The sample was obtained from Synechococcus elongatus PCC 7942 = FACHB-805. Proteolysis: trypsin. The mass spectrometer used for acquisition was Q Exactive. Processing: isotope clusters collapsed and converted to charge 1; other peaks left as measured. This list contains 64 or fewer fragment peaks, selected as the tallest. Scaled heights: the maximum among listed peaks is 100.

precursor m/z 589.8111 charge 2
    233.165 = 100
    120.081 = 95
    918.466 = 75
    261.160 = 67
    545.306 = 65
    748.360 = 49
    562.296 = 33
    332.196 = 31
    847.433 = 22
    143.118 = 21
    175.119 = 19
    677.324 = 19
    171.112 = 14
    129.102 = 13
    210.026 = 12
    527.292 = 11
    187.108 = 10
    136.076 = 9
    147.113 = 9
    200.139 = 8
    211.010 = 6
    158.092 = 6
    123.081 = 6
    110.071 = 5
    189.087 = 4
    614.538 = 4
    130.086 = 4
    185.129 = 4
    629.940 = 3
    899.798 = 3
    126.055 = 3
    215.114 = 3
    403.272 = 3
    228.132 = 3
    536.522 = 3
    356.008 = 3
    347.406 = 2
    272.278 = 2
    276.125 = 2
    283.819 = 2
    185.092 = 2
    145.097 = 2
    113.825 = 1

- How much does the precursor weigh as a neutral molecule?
  1177.608 Da, obtained as 2 × (m/z − 1.00728).

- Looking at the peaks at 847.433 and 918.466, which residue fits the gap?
  The gap comes to 71.033. The residue that fits is alanine (A), residue mass 71.037.

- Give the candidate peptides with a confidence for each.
  FIAVADTGTGAR
Estimated probability: 0.99

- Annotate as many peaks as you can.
  120.081: F immonium | 143.118: int AV-CO | 158.092: y1-NH3 | 171.112: int AV | 175.119: y1 | 185.129: int IA | 233.165: a2 | 261.160: b2 | 332.196: b3 | 562.296: y6 | 677.324: y7 | 748.360: y8 | 847.433: y9 | 918.466: y10